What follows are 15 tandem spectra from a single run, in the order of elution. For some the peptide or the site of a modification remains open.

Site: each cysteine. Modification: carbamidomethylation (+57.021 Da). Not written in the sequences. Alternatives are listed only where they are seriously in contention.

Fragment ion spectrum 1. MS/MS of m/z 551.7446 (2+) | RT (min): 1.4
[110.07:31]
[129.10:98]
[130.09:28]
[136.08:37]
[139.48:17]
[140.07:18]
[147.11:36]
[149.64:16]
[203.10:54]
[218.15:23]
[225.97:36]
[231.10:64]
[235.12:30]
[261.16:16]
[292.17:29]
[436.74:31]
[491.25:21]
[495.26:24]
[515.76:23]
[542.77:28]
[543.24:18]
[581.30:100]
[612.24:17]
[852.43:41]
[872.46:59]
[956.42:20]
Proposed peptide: no reliable match

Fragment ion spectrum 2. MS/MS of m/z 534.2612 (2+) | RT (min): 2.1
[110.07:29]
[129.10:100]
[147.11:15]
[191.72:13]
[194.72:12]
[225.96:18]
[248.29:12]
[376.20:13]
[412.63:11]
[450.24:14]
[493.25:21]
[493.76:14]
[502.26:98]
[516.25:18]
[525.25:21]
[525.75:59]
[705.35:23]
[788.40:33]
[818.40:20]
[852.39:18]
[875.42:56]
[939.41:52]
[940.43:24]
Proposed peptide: KSM(+15.99)ESINSR
Assignment confidence: 0.90
Order not fixed by the main ion series: E4-I6, N7-R9
Fragment ions: y3 (376.20) | p-CH4SO++ (502.26) | p-H2O++ (525.25) | p-NH3++ (525.75) | y6 (705.35) | y7 (852.39) | y8-CH4SO (875.42) | y8 (939.41)

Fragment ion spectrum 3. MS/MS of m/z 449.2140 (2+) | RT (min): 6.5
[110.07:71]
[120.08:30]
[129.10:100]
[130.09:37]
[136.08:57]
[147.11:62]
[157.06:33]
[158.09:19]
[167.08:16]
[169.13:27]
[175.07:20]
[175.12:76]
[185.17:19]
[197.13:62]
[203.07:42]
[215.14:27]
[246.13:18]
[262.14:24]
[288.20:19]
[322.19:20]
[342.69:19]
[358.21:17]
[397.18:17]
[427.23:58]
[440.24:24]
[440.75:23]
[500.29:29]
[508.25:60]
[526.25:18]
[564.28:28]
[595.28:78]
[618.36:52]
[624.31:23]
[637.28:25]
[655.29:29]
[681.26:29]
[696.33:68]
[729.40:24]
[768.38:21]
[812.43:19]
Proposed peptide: EIETYDK
Assignment confidence: 0.90
Order not fixed by the main ion series: T4-Y5
Fragment ions: y1-H2O (129.10) | y1-NH3 (130.09) | imm Y (136.08) | y1 (147.11) | a2 (215.14) | y2 (262.14) | y4 (526.25) | y5-H2O (637.28) | y5 (655.29) | y6 (768.38)

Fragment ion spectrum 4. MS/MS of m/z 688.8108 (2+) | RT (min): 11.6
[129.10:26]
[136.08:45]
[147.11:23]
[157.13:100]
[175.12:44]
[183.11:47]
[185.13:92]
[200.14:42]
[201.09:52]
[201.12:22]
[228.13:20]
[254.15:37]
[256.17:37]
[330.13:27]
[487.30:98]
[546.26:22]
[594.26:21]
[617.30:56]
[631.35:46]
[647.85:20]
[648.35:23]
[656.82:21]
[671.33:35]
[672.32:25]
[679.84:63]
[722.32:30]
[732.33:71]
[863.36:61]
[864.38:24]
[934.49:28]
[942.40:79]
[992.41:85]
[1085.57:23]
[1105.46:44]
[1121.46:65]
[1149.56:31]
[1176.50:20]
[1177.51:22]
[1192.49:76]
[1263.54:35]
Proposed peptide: ALAEEMDAQNER
Assignment confidence: 0.99
Protein match: Putative utrophin (SMAX5B_019673, A0A2U9CTT6)
Order not fixed by the main ion series: A1-L2, Q9-E11
Fragment ions: a2 (157.13) | y1 (175.12) | b2 (185.13) | AE internal (201.09) | b3 (256.17) | AEE internal (330.13) | y4 (546.26) | y5 (617.30) | y6 (732.33) | y7 (863.36) | b9-NH3 (942.40) | y8 (992.41) | y9 (1121.46) | y10 (1192.49)

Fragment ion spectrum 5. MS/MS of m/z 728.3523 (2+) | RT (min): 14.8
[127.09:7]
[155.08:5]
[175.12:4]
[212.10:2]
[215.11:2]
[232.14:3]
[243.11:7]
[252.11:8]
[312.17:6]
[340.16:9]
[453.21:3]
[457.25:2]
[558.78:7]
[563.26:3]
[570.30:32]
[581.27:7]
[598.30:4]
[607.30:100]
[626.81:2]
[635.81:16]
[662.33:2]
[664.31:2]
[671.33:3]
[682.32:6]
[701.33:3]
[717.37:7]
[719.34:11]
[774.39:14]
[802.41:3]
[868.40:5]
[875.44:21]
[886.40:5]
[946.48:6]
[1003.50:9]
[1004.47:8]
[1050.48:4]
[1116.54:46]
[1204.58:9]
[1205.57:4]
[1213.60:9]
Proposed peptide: none found

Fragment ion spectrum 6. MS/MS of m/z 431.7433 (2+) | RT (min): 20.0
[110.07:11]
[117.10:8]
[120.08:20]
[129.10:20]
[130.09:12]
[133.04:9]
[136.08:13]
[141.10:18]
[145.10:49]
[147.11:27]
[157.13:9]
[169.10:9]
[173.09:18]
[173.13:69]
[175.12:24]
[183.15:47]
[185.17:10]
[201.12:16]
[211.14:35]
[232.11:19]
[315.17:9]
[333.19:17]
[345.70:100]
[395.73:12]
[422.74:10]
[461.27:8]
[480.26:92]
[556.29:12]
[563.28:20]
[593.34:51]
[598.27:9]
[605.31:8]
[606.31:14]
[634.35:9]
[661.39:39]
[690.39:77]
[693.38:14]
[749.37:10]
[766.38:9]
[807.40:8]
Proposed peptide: TAPLFASR
Assignment confidence: 0.90
Order not fixed by the main ion series: T1-A2, A6-S7
Fragment ions: imm F (120.08) | AP-CO internal (141.10) | a2 (145.10) | AP internal (169.10) | b2 (173.09) | y1 (175.12) | PL-CO internal (183.15) | PL internal (211.14) | y3 (333.19) | y6++ (345.70) | p-H2O++ (422.74) | y4 (480.26) | y5 (593.34) | y6 (690.39)

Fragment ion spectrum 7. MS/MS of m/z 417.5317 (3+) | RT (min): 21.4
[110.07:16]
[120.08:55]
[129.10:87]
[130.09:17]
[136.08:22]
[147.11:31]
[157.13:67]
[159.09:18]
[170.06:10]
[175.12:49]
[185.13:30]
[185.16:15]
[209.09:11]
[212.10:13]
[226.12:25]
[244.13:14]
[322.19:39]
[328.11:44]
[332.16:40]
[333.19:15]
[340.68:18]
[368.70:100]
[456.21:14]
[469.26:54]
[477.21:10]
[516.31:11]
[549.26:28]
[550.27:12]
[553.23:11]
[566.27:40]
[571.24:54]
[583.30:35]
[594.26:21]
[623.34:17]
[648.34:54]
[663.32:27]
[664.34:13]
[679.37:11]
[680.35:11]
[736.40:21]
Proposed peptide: unknown

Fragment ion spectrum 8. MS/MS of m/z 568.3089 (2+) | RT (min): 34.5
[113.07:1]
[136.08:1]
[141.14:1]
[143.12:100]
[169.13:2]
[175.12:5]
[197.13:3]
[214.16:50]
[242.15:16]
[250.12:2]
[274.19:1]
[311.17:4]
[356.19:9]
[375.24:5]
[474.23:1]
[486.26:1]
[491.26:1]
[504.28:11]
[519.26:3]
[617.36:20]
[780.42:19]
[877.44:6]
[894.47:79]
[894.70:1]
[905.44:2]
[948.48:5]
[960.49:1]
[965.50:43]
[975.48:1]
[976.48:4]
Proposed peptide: unknown

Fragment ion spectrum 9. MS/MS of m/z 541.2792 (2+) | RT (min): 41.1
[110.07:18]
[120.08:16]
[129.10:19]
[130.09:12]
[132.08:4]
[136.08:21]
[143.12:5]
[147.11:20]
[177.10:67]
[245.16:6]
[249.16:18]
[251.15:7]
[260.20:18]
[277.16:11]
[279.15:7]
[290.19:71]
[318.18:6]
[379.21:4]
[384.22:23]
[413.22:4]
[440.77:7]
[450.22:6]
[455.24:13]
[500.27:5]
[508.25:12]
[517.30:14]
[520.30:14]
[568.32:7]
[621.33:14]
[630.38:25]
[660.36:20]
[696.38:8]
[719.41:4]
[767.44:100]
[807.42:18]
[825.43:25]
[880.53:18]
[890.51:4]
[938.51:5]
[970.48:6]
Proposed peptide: no peptide assigned

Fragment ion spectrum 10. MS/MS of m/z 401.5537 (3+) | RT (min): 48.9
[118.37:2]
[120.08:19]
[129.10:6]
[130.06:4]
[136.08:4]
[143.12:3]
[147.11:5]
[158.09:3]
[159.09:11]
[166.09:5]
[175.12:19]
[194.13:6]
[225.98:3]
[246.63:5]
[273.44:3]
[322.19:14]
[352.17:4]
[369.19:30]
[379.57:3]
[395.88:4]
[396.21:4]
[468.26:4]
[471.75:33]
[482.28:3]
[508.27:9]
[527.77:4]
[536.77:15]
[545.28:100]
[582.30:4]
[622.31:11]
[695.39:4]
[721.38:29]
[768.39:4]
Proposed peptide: no reliable match

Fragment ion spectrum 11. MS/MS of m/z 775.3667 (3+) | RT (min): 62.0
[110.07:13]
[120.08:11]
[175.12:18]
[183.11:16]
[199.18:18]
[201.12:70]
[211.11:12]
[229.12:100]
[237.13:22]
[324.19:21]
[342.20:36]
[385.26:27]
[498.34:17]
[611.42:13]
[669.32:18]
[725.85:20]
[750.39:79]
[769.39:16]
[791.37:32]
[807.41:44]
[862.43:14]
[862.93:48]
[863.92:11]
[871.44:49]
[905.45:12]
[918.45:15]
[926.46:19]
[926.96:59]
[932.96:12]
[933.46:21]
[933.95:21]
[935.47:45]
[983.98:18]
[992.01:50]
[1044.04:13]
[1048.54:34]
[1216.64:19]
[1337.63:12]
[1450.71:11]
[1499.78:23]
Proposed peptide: none found
Part of the spectrum fits: EVLLQQNPWSCDKDILPLR, 3+, precursor 775.41. Ions: y1 (175.12) | b2 (229.12) | b3 (342.20) | y3 (385.26) | y5 (611.42) | y10 (1216.64) | y12 (1499.78)

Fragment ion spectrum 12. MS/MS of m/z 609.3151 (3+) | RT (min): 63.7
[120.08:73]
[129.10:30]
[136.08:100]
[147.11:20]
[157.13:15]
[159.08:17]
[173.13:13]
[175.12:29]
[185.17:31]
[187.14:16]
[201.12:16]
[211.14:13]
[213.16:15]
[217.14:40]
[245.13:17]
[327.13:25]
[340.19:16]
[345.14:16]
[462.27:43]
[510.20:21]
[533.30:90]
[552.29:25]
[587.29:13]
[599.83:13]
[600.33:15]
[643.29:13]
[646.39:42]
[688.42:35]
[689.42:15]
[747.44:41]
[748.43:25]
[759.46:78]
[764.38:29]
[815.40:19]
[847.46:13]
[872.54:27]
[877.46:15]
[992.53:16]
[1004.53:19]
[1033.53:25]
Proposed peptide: MLVENLDTYTLASISR
Assignment confidence: 0.99
Order not fixed by the main ion series: M1-L2, V3-N5, L6-D7, T8-Y9, S13-S15
Fragment ions: imm Y (136.08) | y1 (175.12) | a2 (217.14) | b2 (245.13) | y4 (462.27) | y5 (533.30) | b5 (587.29) | y6 (646.39) | y7 (747.44) | b7 (815.40)

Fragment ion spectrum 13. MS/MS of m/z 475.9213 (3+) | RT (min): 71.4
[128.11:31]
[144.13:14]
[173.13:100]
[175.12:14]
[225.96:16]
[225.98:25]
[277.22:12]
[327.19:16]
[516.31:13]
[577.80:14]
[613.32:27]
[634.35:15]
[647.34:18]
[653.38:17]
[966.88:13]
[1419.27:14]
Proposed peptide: SIADSWLHLLDR
Assignment confidence: 0.90
Order not fixed by the main ion series: S1-I2, D4-L7, L9-D11
Fragment ions: a2 (173.13) | y1 (175.12) | y5++ (327.19) | y4 (516.31) | y9++ (577.80) | y10++ (613.32) | y5 (653.38)

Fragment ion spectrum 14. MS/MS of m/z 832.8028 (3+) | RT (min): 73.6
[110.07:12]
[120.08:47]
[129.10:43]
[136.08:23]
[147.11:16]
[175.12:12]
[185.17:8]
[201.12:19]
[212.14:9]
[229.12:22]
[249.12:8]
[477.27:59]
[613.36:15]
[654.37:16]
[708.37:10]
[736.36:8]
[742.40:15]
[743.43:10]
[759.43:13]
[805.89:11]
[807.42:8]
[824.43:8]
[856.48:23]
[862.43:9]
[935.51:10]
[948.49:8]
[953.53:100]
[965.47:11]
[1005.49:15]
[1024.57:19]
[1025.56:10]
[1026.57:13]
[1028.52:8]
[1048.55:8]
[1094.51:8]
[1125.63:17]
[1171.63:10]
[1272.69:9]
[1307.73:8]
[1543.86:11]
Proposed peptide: unidentified

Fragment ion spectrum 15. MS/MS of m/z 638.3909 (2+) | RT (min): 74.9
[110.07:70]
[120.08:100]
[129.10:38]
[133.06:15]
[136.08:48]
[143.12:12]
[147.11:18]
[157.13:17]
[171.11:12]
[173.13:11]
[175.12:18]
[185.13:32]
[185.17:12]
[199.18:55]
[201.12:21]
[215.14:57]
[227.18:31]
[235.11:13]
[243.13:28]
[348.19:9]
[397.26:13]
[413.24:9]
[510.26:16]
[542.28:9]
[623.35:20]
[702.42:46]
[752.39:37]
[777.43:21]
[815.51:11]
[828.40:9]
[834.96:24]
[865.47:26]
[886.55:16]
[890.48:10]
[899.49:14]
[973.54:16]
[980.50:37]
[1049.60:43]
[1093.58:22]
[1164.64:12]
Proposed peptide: IIYALPMLTIK
Assignment confidence: 0.90
Order not fixed by the main ion series: P6-I10
Fragment ions: y1-H2O (129.10) | imm Y (136.08) | y1 (147.11) | a2 (199.18) | b2 (227.18) | IYA internal (348.19) | y6 (702.42) | y7 (815.51) | y8 (886.55) | y9 (1049.60)
Probably co-isolated: LALDLEIATYR, 2+, precursor 639.36. Ions: y1 (175.12) | b2 (185.13) | b4 (413.24) | y4 (510.26) | y5 (623.35) | y6 (752.39)

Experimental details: Derived from Scophthalmus maximus. Sample conditions: material: liver lipid droplets; time: 48 hours post-injection; treatment: PBS injection (control). Proteolytic enzyme: trypsin. The spectra come from Q Exactive HF, and fragmentation was by HCD.